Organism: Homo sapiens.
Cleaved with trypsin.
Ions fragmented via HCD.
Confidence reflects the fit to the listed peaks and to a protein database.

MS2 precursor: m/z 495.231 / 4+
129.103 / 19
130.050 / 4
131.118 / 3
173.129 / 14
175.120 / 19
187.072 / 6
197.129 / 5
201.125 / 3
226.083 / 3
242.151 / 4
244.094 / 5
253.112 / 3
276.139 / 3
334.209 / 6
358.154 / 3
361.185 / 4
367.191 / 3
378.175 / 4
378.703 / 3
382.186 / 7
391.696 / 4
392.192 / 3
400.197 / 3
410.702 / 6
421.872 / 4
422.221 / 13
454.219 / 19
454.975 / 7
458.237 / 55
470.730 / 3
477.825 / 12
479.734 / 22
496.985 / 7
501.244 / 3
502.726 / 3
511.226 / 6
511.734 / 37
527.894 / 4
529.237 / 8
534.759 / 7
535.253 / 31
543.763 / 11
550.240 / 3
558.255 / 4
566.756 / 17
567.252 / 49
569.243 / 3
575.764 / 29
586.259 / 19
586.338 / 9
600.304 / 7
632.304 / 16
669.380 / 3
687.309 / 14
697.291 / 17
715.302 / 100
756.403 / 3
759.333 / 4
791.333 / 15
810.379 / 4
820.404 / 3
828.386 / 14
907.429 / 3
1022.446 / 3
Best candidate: ERNEGEIQDSSM(ox)KPADR
Certainty: high, 99%
Modifications: oxidation on M12; Formula: C77H128N26O33S; Explained intensity: 77%; Source protein: Holliday junction recognition protein (HJURP, Q8NCD3); Residues: 73-89; Organism: Homo sapiens; Neutral mass: 1976.895 Da
Identified fragments:
y1 175.120
int EG 187.072
int NE-H2O 226.083
int IQ 242.151
int NE 244.094
int M(ox)K 276.139
b6^2 358.154
y3 361.185
y6^2 367.191
y7-CH4SO^2 378.703
b3-H2O 382.186
b3 400.197
y7^2 410.702
y11^3 421.872
y8-CH4SO^2 422.221
y8^2 454.219
y4 458.237
y9-CH4SO^2 479.734
a4 501.244
y9-H2O^2 502.726
b4-H2O 511.226
y9^2 511.734
b4 529.237
y10-CH4SO^2 543.763
y10-H2O^2 566.756
y10-NH3^2 567.252
y10^2 575.764
b5 586.259
y5 586.338
y11-CH4SO^2 600.304
y11^2 632.304
a6 687.309
b6-H2O 697.291
b6 715.302
y7-CH4SO 756.403
b7-H2O 810.379
y7 820.404
b7 828.386
y8 907.429
y9 1022.446